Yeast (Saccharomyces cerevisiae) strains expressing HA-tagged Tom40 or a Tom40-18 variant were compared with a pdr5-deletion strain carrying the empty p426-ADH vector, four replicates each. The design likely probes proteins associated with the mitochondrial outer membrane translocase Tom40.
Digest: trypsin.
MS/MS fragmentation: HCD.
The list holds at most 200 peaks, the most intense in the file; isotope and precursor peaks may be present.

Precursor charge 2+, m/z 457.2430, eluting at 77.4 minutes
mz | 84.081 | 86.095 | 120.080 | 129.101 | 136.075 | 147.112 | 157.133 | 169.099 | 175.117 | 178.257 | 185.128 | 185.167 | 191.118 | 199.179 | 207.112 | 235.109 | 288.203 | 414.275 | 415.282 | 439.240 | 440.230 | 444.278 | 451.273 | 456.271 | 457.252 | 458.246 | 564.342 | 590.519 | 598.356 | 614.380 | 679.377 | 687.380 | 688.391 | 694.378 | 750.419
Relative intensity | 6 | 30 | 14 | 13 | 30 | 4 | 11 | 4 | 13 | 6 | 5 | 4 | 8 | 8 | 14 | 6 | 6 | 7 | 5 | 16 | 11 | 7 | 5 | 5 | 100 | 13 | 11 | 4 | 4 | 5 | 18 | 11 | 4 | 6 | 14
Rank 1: YADLLYR
Estimated confidence: confident
Modifications: none
Elemental formula: C43H64N10O12
Precursor mass error: +1.0 ppm
Explained intensity: 33%
Backbone bonds with an ion: 5 of 6
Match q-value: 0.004
Peak labels: 175.12 y1, 451.27 y3, 564.34 y4, 679.38 y5, 750.42 y6, 235.11 b2, 207.11 a2, 86.10 imm. L/I, 136.08 imm. Y